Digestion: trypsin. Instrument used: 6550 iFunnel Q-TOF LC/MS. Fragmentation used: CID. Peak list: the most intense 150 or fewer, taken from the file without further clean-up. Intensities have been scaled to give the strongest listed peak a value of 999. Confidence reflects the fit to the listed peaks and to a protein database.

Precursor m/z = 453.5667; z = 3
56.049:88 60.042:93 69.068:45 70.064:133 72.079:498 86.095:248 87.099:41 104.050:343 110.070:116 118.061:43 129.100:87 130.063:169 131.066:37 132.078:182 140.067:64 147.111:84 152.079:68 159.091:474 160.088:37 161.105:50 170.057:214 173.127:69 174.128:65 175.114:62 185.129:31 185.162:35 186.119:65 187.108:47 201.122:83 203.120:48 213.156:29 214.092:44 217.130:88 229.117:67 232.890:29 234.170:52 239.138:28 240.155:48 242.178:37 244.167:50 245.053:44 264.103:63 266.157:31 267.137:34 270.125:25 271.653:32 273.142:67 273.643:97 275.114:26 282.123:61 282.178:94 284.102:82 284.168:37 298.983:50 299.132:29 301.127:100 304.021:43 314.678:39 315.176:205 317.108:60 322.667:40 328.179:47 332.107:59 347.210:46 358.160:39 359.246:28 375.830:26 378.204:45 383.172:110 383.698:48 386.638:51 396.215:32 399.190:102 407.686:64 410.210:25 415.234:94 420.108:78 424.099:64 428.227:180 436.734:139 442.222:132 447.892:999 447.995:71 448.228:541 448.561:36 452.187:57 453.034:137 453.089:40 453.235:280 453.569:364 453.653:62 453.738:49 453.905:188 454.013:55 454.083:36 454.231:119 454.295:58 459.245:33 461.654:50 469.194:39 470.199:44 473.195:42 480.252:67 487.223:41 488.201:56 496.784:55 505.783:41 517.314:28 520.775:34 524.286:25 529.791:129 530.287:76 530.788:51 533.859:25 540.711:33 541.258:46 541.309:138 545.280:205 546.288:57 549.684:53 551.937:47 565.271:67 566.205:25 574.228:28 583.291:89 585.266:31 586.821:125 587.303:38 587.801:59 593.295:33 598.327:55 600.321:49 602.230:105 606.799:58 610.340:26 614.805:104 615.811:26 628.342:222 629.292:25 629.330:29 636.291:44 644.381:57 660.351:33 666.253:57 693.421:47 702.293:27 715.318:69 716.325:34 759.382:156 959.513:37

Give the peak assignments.
| m/z | ion |
|---|---|
| 72.08 | imm V |
| 86.10 | imm L/I |
| 87.10 | imm L/I isotope |
| 104.05 | imm M |
| 110.07 | imm H |
| 147.11 | y1 |
| 159.09 | imm W |
| 173.13 | internal SL-CO |
| 187.11 | internal VS |
| 201.12 | internal SL |
| 284.10 | b2-NH3 |
| 284.17 | y2 |
| 301.13 | b2 |
| 314.68 | y6++ |
| 383.17 | b3-NH3 |
| 410.21 | y4-H2O |
| 428.23 | y4 |
| 436.73 | y8++ |
| 447.89 | parent-NH3+++ |
| 448.23 | parent-NH3+++ isotope |
| 448.56 | parent-NH3+++ 2nd isotope |
| 453.57 | parent+++ |
| 453.91 | parent+++ isotope |
| 470.20 | b4-NH3 |
| 480.25 | y9++ |
| 487.22 | b4 |
| 520.78 | y10-H2O++ |
| 524.29 | y5-NH3 |
| 529.79 | y10++ |
| 541.31 | y5 |
| 583.29 | b5-NH3 |
| 600.32 | b5 |
| 606.80 | b11++ |
| 610.34 | y6-H2O |
| 628.34 | y6 |
| 759.38 | y7 |
| 959.51 | y9 |

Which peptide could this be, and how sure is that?
WNVSLMSLSGHK - 0.99